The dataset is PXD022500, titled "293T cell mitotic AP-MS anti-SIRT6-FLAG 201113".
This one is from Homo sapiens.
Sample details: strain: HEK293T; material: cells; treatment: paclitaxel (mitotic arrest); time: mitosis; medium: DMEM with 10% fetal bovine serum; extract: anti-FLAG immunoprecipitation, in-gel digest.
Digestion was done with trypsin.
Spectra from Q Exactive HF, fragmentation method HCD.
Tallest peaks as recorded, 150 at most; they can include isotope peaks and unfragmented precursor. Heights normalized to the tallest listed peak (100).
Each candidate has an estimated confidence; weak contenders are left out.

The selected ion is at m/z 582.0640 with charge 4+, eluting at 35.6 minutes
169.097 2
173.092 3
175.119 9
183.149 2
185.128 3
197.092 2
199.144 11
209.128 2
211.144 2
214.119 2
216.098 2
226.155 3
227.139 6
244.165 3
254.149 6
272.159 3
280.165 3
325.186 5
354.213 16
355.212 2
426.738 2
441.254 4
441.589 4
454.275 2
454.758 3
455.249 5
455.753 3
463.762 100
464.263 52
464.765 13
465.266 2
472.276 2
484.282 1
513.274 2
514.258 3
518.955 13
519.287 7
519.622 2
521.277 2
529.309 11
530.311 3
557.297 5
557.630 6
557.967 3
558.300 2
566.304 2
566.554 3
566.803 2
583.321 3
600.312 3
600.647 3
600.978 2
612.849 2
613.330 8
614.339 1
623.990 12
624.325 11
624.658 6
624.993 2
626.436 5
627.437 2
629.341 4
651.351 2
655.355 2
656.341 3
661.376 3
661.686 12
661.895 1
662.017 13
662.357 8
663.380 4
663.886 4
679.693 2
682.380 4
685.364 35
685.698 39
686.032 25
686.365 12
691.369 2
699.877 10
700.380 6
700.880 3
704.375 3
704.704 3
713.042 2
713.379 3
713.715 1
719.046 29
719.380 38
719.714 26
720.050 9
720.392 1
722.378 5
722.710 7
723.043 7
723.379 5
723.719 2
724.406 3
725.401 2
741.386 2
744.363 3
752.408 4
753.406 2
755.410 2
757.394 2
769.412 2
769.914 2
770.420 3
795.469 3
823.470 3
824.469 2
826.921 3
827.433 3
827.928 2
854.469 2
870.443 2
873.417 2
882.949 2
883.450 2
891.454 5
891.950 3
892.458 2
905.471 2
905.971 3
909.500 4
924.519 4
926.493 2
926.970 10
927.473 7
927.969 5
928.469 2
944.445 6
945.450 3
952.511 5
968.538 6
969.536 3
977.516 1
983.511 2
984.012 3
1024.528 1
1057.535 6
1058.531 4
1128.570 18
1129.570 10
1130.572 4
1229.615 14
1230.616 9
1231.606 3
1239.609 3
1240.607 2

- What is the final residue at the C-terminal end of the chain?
  The residue is arginine (R).

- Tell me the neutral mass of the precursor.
  2324.227 Da, the result of (m/z minus 1.00728) times 4.

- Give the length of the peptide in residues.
  Number of residues: 21.

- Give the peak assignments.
  175.119 (y1+ +R), 529.309 (y5+), 463.762 (y9++), 521.277 (y10++ +D), 651.351 (y12++ +LF), 699.877 (y13++ +P), 518.955 (y14+++ +R), 557.297 (y15+++ +D), 600.312 (y16+++ +E), 623.990 (y17+++ +A), 661.686 (y18+++ +L), 685.364 (y19+++ +A), 719.046 (y20+++ +T), 272.159 (b2+ +(cam)-LT), 755.410 (y7-NH3+), 426.738 (y8-NH3++), 454.758 (y9-H2O++), 769.412 (y14-NH3++), 826.921 (y15-NH3++), 891.454 (y16-NH3++), 926.970 (y17-NH3++), 983.511 (y18-NH3++), 254.149 (b2-H2O+), 325.186 (b3-H2O+), 244.165 (a2+), 173.092 (int(TA)), 183.149 (int(PL-CO)), 185.128 (int(AL)), 211.144 (int(PL)), 464.263 (y9++ isotope), 464.765 (y9++ 2nd isotope), 465.266 (y9++ 3rd isotope), 519.287 (y14+++ isotope), 519.622 (y14+++ 2nd isotope), 530.311 (y5+ isotope), 557.630 (y15+++ isotope), 557.967 (y15+++ 2nd isotope), 558.300 (y15+++ 3rd isotope), 600.647 (y16+++ isotope), 600.978 (y16+++ 2nd isotope), 624.325 (y17+++ isotope), 624.658 (y17+++ 2nd isotope), 624.993 (y17+++ 3rd isotope), 662.017 (y18+++ isotope), 662.357 (y18+++ 2nd isotope), 685.698 (y19+++ isotope), 686.032 (y19+++ 2nd isotope), 686.365 (y19+++ 3rd isotope), 700.380 (y13++ isotope), 700.880 (y13++ 2nd isotope), 719.380 (y20+++ isotope), 719.714 (y20+++ 2nd isotope), 720.050 (y20+++ 3rd isotope), 769.914 (y14-NH3++ isotope), 770.420 (y14-NH3++ 2nd isotope), 891.950 (y16-NH3++ isotope), 892.458 (y16-NH3++ 2nd isotope), 927.473 (y17-NH3++ isotope), 927.969 (y17-NH3++ 2nd isotope), 928.469 (y17-NH3++ 3rd isotope), 984.012 (y18-NH3++ isotope)

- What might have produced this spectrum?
  (cam)-LTALAEDRPLFDGPSRPSVAR
Conf.: 0.85